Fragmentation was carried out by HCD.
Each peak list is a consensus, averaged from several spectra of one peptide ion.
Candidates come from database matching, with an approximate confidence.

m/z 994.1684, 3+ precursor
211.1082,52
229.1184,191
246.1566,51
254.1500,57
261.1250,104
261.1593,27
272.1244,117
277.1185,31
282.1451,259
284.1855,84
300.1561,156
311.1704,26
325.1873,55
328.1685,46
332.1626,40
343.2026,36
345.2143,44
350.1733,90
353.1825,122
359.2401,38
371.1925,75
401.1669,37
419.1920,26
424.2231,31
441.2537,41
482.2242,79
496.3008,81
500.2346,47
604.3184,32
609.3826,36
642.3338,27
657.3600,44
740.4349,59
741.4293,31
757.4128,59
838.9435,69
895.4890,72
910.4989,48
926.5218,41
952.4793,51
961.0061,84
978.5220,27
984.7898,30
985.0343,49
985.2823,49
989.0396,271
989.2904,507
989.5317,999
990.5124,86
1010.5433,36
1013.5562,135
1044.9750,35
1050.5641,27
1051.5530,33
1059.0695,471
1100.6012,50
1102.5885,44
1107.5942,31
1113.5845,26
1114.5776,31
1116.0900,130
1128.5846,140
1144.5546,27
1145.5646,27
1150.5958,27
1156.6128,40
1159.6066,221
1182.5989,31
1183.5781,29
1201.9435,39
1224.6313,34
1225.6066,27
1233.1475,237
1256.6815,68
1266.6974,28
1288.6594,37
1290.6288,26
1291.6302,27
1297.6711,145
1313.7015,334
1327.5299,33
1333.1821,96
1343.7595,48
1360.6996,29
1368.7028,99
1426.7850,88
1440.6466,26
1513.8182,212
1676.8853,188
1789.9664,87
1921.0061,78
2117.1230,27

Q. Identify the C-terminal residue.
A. The residue is arginine (R).

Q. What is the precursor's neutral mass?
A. In daltons, 2979.483, from (m/z − 1.00728) × 3.

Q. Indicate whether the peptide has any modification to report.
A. Affirmative: oxidation on P9.

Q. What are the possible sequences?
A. EVAAEFSNP[+15.9949]VMLYSIGKDSSVMLHLAR
Conf.: 0.85
Other candidates: EVAAEFSNPVM[+15.9949]LYSIGKDSSVMLHLAR, probability 0.10

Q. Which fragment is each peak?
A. {"b_2-18": 211.11, "b_2": 229.12, "y_2": 246.16, "int(AAE)": 272.12, "b_3-18": 282.15, "b_3": 300.16, "a_4": 343.20, "b_4-18": 353.18, "y_3": 359.24, "b_4": 371.19, "int(AAEF)": 419.19, "b_5-18": 482.22, "y_4": 496.30, "b_5": 500.23, "y_5": 609.38, "y_12^2": 657.36, "y_14^2": 757.41, "y_15^2": 838.94, "y_16^2": 895.49, "y_8": 926.52, "y_17^2": 961.01, "y_18^2": 1010.54, "y_9": 1013.56, "y_10": 1128.58, "y_11": 1256.68, "y_12": 1313.70, "y_13": 1426.79, "y_14": 1513.82, "y_15": 1676.89, "y_16": 1789.97, "y_17": 1921.01}

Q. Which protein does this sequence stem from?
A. Sulfate adenylyltransferase subunit 2 (cysD, P21156), residues 22 to 48.

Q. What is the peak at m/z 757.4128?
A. The identity of the m/z 757.4128 peak is y_14^2: the last 14 residues (SIGKDSSVMLHLAR), charge 2+.

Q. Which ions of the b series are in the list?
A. b2, b3, b4 and b5.

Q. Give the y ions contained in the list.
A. y2, y3, y4, y5, y8, y9, y10, y11, y12, y13, y14, y15, y16, y17 and y18.